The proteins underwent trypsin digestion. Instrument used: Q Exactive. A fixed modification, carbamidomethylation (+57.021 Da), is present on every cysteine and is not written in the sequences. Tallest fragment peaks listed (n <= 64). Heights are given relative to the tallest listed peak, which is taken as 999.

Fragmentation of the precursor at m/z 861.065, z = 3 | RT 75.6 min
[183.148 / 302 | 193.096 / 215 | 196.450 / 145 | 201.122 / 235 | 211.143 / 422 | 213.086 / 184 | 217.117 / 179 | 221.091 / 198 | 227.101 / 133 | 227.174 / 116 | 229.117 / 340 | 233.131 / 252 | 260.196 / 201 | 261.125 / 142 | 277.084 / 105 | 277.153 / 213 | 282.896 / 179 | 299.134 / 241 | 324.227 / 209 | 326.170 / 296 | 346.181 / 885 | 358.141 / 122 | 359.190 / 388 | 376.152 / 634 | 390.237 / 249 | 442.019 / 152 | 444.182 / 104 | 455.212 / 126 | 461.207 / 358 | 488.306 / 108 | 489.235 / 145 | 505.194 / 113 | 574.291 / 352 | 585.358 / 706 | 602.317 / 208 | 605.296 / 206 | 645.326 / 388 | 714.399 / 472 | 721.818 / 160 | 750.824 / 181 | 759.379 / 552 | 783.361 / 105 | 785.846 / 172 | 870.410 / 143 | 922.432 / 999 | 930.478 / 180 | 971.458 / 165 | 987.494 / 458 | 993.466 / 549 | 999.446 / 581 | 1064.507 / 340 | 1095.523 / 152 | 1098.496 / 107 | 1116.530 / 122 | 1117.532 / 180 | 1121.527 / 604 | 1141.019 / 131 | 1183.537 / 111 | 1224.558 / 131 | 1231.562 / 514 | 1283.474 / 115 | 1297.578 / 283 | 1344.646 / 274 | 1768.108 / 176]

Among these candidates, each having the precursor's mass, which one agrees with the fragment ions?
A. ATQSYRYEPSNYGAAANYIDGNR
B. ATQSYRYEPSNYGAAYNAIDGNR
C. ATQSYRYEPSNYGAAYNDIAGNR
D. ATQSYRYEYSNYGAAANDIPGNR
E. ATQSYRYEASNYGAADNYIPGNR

Chosen: B (ATQSYRYEPSNYGAAYNAIDGNR). Matching the b and y ions to the spectrum gives 12 for A, 14 for B, 12 for C, 4 for D and 4 for E.

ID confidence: confident
What each peak is: [(299.134, "PSN internal"), (346.181, "y3"), (444.182, "y4-NH3"), (461.207, "y4"), (574.291, "y5"), (645.326, "y6"), (721.818, "b12-H2O^2"), (750.824, "b13-NH3^2"), (759.379, "y7"), (785.846, "b14-H2O^2"), (870.410, "b7"), (922.432, "y8"), (971.458, "a8"), (993.466, "y9"), (999.446, "b8"), (1064.507, "y10"), (1121.527, "y11"), (1141.019, "y20^2"), (1183.537, "b10"), (1297.578, "b11")]
Likely interfering peptide: VEM[+15.9949]IDEGSEPEEVIK, charge 2, m/z 860.40; its peaks: b2 229.117, y2 260.196, b3 376.152, y4 488.306, b4 489.235, y6 714.399, y8 930.478, y9 987.494, y10 1116.530, y11 1231.562, y12 1344.646